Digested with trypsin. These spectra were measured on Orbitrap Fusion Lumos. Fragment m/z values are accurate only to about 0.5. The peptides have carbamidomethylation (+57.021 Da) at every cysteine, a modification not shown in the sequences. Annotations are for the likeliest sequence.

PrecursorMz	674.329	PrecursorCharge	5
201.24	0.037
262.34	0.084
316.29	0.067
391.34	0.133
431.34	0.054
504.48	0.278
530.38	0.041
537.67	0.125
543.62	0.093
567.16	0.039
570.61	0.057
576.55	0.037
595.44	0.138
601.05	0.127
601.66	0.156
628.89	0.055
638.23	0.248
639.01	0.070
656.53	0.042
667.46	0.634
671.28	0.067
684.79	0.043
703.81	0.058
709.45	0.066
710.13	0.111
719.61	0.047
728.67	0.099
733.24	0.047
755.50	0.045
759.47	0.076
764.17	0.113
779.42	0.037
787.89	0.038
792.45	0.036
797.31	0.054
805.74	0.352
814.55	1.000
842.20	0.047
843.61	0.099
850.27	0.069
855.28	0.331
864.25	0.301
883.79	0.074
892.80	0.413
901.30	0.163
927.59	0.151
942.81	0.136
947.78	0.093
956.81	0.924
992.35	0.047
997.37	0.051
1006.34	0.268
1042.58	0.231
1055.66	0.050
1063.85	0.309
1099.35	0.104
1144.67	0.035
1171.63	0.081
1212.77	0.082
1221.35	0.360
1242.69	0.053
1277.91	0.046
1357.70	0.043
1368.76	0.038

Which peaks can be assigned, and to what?
mz,ion
262.34,y2 +SR
391.34,y3 +E
504.48,y4 +L
667.46,y5 +Y
814.55,y6 +F
927.59,y7 +L
1042.58,y8 +D
1171.63,y9 +E
1242.69,y10 +A
1357.70,y11 +D
843.61,b7
1144.67,b10 +TEA
1368.76,b12 +SH
764.17,b14^2 +SA
543.62,b15^3 +T
864.25,b16^2 +V
892.80,b17^2 +G
595.44,b17^3
956.81,b18^2 +Q
638.23,b18^3
1006.34,b19^2 +V
1063.85,b20^2 +D
1099.35,b21^2 +A
1221.35,b23^2 +ED
1277.91,b24^2 +L
901.30,b25^3 +F
1055.66,b9-H2O
805.74,b15-H2O^2
855.28,b16-H2O^2
947.78,b18-H2O^2
537.67,b9^2 or b15-H2O^3
728.67,b13^2 or b6

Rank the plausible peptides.
LIIHNHDTEASHSATVGQVDAEDLFYLESR (prob. 0.99)

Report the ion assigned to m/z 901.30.
The identity of the m/z 901.30 peak is b25^3: the first 25 residues (LIIHNHDTEASHSATVGQVDAEDLF), charge 3+.